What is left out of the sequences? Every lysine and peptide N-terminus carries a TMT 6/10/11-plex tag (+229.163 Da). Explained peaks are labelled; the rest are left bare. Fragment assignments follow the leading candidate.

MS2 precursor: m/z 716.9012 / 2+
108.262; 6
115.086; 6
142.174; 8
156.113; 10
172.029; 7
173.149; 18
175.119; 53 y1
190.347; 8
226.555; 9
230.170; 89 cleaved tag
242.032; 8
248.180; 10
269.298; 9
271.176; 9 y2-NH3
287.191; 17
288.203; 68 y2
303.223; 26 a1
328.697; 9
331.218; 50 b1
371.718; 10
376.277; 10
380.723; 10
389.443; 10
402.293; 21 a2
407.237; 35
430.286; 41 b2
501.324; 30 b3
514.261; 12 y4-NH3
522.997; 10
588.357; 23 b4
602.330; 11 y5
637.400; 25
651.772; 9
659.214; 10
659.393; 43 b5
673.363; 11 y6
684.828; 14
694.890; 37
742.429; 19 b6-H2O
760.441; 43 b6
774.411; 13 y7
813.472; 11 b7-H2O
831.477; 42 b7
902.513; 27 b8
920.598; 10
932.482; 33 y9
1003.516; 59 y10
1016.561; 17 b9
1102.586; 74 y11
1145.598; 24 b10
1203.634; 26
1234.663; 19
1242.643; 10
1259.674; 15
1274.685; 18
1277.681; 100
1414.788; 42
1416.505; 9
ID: TVASATAANEIR (0.99)
Molecular formula: C57[13C]4H106N17[15N]O21; Calculated mass: 1431.7884 Da; Mass error: -0.4 ppm; Cleavages seen: 11 of 11; Protein: RALBP1 associated Eps domain containing 1 (LOC102156511, A0A8C0PVA5); Position in protein: 258-269

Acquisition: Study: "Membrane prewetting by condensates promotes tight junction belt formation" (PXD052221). Source species: Canis lupus familiaris. Sample details: strain: MDCK-II. The digestion used trypsin. Tandem mass spectra were obtained on Orbitrap Fusion Lumos.